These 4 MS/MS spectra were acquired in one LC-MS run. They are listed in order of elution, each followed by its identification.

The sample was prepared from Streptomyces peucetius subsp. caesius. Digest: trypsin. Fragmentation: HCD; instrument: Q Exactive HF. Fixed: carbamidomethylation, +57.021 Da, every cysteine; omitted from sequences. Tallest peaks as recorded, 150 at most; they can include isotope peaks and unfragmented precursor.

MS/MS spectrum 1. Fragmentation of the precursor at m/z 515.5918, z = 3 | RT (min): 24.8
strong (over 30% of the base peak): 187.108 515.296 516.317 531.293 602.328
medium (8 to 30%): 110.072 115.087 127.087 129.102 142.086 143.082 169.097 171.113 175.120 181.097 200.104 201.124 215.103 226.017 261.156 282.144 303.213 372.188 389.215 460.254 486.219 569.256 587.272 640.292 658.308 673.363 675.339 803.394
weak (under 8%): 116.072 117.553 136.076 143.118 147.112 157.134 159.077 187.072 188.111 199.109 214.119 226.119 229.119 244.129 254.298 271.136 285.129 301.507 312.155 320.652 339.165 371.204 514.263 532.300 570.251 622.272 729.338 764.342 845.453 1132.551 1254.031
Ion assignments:
| m/z | ion |
|---|---|
| 147.112 | y1+ +K |
| 261.156 | y2+ +N |
| 389.215 | y3+ +Q |
| 460.254 | y4+ +A |
| 531.293 | y5+ +A |
| 602.328 | y6+ +A |
| 673.363 | y7+ +A |
| 845.453 | y9+ +TA |
| 1132.551 | y12+ +TGE |
| 215.103 | b2+ +DV |
| 312.155 | b3+ +P |
| 129.102 | y1-H2O+ |
| 244.129 | y2-NH3+ |
| 371.204 | y3-H2O+ |
| 372.188 | y3-NH3+ |
| 187.108 | a2+ |
| 115.087 | int(AA-CO) |
| 143.082 | int(AA) |
| 159.077 | int(TG) |
| 171.113 | int(PT-CO) |
| 181.097 | int(PT-H2O) |
| 187.072 | int(GE) |
| 199.109 | int(PT) |
| 200.104 | int(AQ) |
| 214.119 | int(AAA) |
| 486.219 | int(PTTGE) |
| 587.272 | int(PTTGET) |
| 188.111 | a2+ M+1 |
| 532.300 | y5+ M+1 |
Best hit: DVPTTGETAAAAAQNK (confidence 0.99)
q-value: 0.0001

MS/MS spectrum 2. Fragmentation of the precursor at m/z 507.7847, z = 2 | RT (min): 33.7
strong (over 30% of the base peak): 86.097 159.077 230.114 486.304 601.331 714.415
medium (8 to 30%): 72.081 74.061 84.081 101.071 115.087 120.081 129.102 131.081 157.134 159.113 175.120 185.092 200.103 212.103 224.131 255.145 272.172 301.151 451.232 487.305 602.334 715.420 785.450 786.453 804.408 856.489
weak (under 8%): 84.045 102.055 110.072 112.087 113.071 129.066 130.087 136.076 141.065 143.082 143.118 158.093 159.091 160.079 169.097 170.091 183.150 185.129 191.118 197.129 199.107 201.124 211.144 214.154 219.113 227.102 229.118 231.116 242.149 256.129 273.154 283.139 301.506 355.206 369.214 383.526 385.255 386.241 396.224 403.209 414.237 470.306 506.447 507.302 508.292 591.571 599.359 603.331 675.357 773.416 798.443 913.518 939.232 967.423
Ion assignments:
| m/z | ion |
|---|---|
| 175.120 | y1+ +R |
| 272.172 | y2+ +P |
| 385.255 | y3+ +L |
| 486.304 | y4+ +T |
| 601.331 | y5+ +D |
| 714.415 | y6+ +L |
| 785.450 | y7+ +A |
| 856.489 | y8+ +A |
| 913.518 | y9+ +G |
| 159.077 | b2+ +TG |
| 230.114 | b3+ +A |
| 301.151 | b4+ +A |
| 414.237 | b5+ +L |
| 158.093 | y1-NH3+ |
| 255.145 | y2-NH3+ |
| 141.065 | b2-H2O+ |
| 212.103 | b3-H2O+ |
| 283.139 | b4-H2O+ |
| 396.224 | b5-H2O+ |
| 74.061 | a1+ |
| 131.081 | a2+ |
| 273.154 | a4+ |
| 386.241 | a5+ |
| 101.071 | int(GA-CO) |
| 115.087 | int(AA-CO) |
| 129.066 | int(GA) |
| 143.082 | int(AA) |
| 157.134 | int(AL-CO) |
| 183.150 | int(LP-CO) |
| 185.129 | int(AL) |
| 200.103 | int(GAA) |
| 201.124 | int(LD-CO) |
| 211.144 | int(LP) |
| 229.118 | int(LD) |
| 86.097 | L/I immonium |
| 112.087 | R-NH3 immonium |
| 160.079 | b2+ M+1 |
| 231.116 | b3+ M+1 |
| 487.305 | y4+ M+1 |
| 602.334 | y5+ M+1 |
| 715.420 | y6+ M+1 |
| 786.453 | y7+ M+1 |
Best hit: TGAALDTLPR (confidence 0.99)
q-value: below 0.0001 | Protein: O-methyltransferase (OGH68_10310, A0ABY6I4E5)

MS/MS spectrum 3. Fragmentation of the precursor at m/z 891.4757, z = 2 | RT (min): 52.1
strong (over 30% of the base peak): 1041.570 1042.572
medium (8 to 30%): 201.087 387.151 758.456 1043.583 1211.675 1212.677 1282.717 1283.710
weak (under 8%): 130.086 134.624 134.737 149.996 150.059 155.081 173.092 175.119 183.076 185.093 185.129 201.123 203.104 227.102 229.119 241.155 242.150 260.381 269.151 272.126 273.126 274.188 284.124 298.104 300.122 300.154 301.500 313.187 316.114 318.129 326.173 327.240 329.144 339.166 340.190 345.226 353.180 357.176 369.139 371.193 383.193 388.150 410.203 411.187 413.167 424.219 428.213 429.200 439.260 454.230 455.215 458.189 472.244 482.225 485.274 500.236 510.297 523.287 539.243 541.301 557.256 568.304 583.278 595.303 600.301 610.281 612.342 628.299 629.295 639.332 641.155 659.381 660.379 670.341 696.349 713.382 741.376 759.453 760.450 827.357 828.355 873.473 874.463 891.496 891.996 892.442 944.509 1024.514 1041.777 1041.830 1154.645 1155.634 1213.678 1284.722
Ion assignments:
| m/z | ion |
|---|---|
| 175.119 | y1+ +R |
| 274.188 | y2+ +V |
| 345.226 | y3+ +A |
| 659.381 | y6+ +SQV |
| 758.456 | y7+ +V |
| 873.473 | y8+ +D |
| 944.509 | y9+ +A |
| 1041.570 | y10+ +P |
| 1154.645 | y11+ +L |
| 1211.675 | y12+ +G |
| 1282.717 | y13+ +A |
| 201.087 | b2+ +AE |
| 272.126 | b3+ +A |
| 387.151 | b4+ +D |
| 500.236 | b5+ +L |
| 628.299 | b7+ +AG |
| 741.376 | b8+ +L |
| 1024.514 | b11+ +PAD |
| 183.076 | b2-H2O+ |
| 369.139 | b4-H2O+ |
| 482.225 | b5-H2O+ |
| 610.281 | b7-H2O+ |
| 173.092 | a2+ |
| 472.244 | a5+ |
| 600.301 | a7+ |
| 713.382 | a8+ |
| 185.129 | int(LA) |
| 201.123 | int(DL-CO) |
| 229.119 | int(DL) |
| 242.150 | int(LAG) |
| 284.124 | int(PAD) |
| 298.104 | int(EAD-H2O) |
| 300.154 | int(ADL) |
| 316.114 | int(EAD) |
| 357.176 | int(DLAG) |
| 371.193 | int(ADLA) |
| 383.193 | int(PADV) |
| 429.200 | int(EADL) |
| 660.379 | y6+ M+1 |
| 759.453 | y7+ M+1 |
| 760.450 | y7+ M+2 |
| 1042.572 | y10+ M+1 |
| 1043.583 | y10+ M+2 |
| 1212.677 | y12+ M+1 |
| 1213.678 | y12+ M+2 |
| 1283.710 | y13+ M+1 |
| 1284.722 | y13+ M+2 |
Best hit: AEADLAGLPADVSQVAVR (confidence 0.99)
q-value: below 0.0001

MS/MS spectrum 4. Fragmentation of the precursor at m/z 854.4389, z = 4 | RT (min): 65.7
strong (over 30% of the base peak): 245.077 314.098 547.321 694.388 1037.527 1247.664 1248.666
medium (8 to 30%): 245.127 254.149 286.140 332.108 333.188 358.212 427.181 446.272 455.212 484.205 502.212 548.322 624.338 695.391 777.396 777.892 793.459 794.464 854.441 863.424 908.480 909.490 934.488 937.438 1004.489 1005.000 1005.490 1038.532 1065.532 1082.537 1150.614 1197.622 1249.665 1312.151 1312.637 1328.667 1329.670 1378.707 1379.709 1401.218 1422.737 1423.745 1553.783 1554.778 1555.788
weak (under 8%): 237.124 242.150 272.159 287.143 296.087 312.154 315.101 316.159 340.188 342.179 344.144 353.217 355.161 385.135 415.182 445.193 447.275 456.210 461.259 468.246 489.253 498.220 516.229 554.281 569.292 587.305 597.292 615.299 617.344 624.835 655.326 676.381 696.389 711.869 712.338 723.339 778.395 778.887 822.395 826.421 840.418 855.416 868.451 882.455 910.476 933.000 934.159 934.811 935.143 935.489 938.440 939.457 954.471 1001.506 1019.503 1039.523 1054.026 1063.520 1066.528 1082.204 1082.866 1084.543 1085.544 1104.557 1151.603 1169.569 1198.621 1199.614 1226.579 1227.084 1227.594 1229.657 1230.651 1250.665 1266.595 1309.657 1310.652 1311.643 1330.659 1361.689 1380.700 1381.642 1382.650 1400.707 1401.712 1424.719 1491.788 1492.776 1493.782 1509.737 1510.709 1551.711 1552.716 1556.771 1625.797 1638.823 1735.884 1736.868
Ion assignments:
| m/z | ion |
|---|---|
| 333.188 | y3+ +TGR |
| 446.272 | y4+ +I |
| 547.321 | y5+ +T |
| 694.388 | y6+ +F |
| 793.459 | y7+ +V |
| 908.480 | y8+ +D |
| 1037.527 | y9+ +E |
| 1150.614 | y10+ +I |
| 1247.664 | y11+ +P |
| 624.338 | y11++ |
| 1378.707 | y12+ +M |
| 1491.788 | y13+ +L |
| 1735.884 | y15+ +PF |
| 868.451 | y15++ |
| 1400.707 | y24++ |
| 934.159 | y24+++ |
| 1082.204 | y28+++ |
| 286.140 | b3+ +AVD |
| 415.182 | b4+ +E |
| 502.212 | b5+ +S |
| 615.299 | b6+ +I |
| 840.418 | b8+ +PQ |
| 1551.711 | b14+ |
| 1084.543 | b19++ |
| 1311.643 | b23++ |
| 316.159 | y3-NH3+ |
| 676.381 | y6-H2O+ |
| 1019.503 | y9-H2O+ |
| 1229.657 | y11-H2O+ |
| 1230.651 | y11-NH3+ |
| 1361.689 | y12-NH3+ |
| 1556.771 | y27-NH3++ |
| 484.205 | b5-H2O+ |
| 597.292 | b6-H2O+ |
| 822.395 | b8-H2O+ |
| 587.305 | a6+ |
| 854.441 | parent++++ |
| 245.077 | int(DE) |
| 245.127 | int(PF) |
| 254.149 | int(ITG-H2O) |
| 272.159 | int(ITG) |
| 314.098 | int(DES-H2O) |
| 332.108 | int(DES) |
| 340.188 | int(PIE) |
| 344.144 | int(VDE) |
| 355.161 | int(QPE) |
| 358.212 | int(PFL) |
| 445.193 | int(DESI) |
| 455.212 | int(PIED) |
| 489.253 | int(PFLM) |
| 554.281 | int(PIEDV) |
| 723.339 | int(PQPERD) |
| 287.143 | b3+ M+1 |
| 315.101 | int(DES-H2O) M+1 |
| 447.275 | y4+ M+1 |
| 456.210 | int(PIED) M+1 |
| 548.322 | y5+ M+1 |
| 624.835 | y11++ M+1 |
| 695.391 | y6+ M+1 |
| 696.389 | y6+ M+2 |
| 794.464 | y7+ M+1 |
| 909.490 | y8+ M+1 |
| 934.488 | y24+++ M+1 |
| 1038.532 | y9+ M+1 |
| 1082.537 | y28+++ M+1 |
| 1082.866 | y28+++ M+2 |
| 1248.666 | y11+ M+1 |
| 1249.665 | y11+ M+2 |
| 1250.665 | y11+ M+3 |
| 1312.151 | b23++ M+1 |
| 1379.709 | y12+ M+1 |
| 1401.218 | y24++ M+1 |
| 1401.712 | y24++ M+2 |
| 1552.716 | b14+ M+1 |
Best hit: AVDESIPQPERDVDKPFLMPIEDVFTITGR (confidence 0.99)
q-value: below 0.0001 | Protein: Elongation factor Tu (tuf, A0ABY6ICY7)